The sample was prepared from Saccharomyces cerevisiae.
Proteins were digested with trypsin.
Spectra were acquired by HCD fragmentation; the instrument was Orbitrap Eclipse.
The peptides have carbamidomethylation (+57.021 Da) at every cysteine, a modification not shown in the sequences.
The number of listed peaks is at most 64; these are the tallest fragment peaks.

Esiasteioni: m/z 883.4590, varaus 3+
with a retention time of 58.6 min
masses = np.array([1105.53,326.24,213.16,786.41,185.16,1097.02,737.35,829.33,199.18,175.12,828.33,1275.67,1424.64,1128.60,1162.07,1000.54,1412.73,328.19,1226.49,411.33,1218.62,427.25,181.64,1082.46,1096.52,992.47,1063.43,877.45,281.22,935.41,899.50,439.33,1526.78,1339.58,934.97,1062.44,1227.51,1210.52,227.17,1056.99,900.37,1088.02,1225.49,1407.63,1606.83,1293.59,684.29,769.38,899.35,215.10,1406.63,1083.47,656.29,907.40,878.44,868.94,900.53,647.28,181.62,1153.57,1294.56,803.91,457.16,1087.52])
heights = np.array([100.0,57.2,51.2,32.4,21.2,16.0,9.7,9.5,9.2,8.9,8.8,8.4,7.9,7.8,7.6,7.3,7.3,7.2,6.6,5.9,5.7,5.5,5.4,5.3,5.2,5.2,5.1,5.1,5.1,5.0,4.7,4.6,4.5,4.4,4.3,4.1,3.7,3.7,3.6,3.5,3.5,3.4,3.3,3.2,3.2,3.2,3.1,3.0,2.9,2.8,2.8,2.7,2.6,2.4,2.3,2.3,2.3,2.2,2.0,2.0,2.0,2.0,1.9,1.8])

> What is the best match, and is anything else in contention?
LVLIPEDDNLNHFQTLPTNALDR
Estimated confidence: near certain, 99%

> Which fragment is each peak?
y1 at 175.12; a2 at 185.16; internal LI-CO at 199.18; b2 at 213.16; internal LI at 227.17; b3 at 326.24; a4 at 411.33; b4 at 439.33; internal PEDD at 457.16; internal PEDDNL at 684.29; y7-NH3 at 769.38; y7 at 786.41; y15-NH3 2+ at 868.94; y15 2+ at 877.45; y8 at 899.50; y16 2+ at 934.97; y17 2+ at 992.47; y9 at 1000.54; y18 2+ at 1056.99; y19-H2O 2+ at 1096.52; y19-NH3 2+ at 1097.02; y19 2+ at 1105.53; y10 at 1128.60; y20 2+ at 1162.07; y21 2+ at 1218.62; y11 at 1275.67; y12 at 1412.73; y13 at 1526.78

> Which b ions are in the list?
b2, b3 and b4.